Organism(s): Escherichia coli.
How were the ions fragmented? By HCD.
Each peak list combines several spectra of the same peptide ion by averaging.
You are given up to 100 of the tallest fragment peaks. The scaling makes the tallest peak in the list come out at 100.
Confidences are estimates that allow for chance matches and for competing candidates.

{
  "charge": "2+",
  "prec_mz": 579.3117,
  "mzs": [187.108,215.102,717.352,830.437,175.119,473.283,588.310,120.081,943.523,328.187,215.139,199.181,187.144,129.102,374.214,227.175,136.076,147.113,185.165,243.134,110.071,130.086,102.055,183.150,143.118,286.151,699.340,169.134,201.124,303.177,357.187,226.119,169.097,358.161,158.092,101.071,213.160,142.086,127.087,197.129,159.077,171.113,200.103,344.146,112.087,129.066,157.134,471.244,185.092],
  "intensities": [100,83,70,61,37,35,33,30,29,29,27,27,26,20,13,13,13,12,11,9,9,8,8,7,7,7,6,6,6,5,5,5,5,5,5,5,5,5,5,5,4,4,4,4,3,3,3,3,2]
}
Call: DVLLEDVAQR
Certainty: 99%
Theoretical neutral mass: 1156.6088 Da
Cleavages seen: 8 of 9
Source protein: Fertility inhibition protein (finO, P22707)
Position in protein: 102-111
Stretches of unproven order: D1-V2
Fragment annotation:
175.119 → y1
303.177 → y2
374.214 → y3
473.283 → y4
588.310 → y5
717.352 → y6
830.437 → y7
943.523 → y8
215.102 → b2
328.187 → b3
158.092 → y1-NH3
286.151 → y2-NH3
357.187 → y3-NH3
699.340 → y6-H2O
187.108 → a2
143.118 → internal VA-CO
171.113 → internal VA
185.165 → internal VL-CO
199.181 → internal LL-CO
200.103 → internal AQ
213.160 → internal VL
215.139 → internal LE-CO
227.175 → internal LL
243.134 → internal LE
344.146 → internal EDV
358.161 → internal LED
471.244 → internal LLED
101.071 → immonium Q
102.055 → immonium E
112.087 → immonium R-NH3